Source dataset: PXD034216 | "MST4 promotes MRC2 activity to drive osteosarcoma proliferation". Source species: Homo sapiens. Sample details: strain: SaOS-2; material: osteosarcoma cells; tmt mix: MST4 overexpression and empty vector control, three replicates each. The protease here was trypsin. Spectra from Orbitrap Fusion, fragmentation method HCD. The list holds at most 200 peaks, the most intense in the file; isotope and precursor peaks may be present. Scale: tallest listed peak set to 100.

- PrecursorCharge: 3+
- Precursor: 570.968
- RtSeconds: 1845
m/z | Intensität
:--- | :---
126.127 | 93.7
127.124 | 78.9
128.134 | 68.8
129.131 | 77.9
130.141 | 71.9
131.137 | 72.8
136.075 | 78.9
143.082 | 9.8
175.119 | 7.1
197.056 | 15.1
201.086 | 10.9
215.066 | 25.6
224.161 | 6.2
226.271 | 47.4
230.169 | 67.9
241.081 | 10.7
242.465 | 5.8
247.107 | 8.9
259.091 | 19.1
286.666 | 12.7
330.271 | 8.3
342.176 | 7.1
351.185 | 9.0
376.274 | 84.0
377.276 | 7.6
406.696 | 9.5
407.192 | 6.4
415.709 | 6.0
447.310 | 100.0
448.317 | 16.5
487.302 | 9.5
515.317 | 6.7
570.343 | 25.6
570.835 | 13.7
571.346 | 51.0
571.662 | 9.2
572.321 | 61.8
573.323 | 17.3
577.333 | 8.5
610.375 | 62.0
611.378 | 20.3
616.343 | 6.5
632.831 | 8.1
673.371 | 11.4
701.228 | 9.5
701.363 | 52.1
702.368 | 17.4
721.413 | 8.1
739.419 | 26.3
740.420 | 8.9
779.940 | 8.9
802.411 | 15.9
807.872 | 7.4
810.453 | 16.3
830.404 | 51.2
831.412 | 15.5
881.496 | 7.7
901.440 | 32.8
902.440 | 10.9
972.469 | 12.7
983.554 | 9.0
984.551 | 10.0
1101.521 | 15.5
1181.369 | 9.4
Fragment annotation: reporter = 126.127, reporter = 127.124, reporter = 128.134, reporter = 129.131, reporter = 130.141, reporter = 131.137, imm(Y) = 136.075, internal AA = 143.082, internal EA = 201.086, y2²⁺ = 224.161, cleaved tag = 230.169, internal EE-H2O = 241.081, internal EE = 259.091, b2²⁺ = 286.666, b3-H2O²⁺ = 342.176, b3²⁺ = 351.185, y1 = 376.274, y1 13C = 377.276, b4-H2O²⁺ = 406.696, b4-NH3²⁺ = 407.192, b4²⁺ = 415.709, y2 = 447.310, y2 13C = 448.317, y3 = 610.375, y3 13C = 611.378, a3 = 673.371, b3 = 701.363, b3 13C = 702.368, y4-H2O = 721.413, y4 = 739.419, y4 13C = 740.420, a4 = 802.411, y5 = 810.453, b4 = 830.404, b4 13C = 831.412, y6 = 881.496, b5 = 901.440, b5 13C = 902.440, b6 = 972.469, b7 = 1101.521
Top hit: [TMT6plex]-NK[Succinyl]EEAAEYAK[TMT6plex]
P(correct): 90%
PTMs: a TMT 6/10/11-plex tag on the N-terminus, succinylation on K2 and a TMT 6/10/11-plex tag on K10; Share of listed intensity explained: 77%; Bonds covered: 8 of 9; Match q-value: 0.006; Source protein: Small ribosomal subunit protein eS6 (RPS6, P62753); Protein positions: 202-211; Protein's organism: Homo sapiens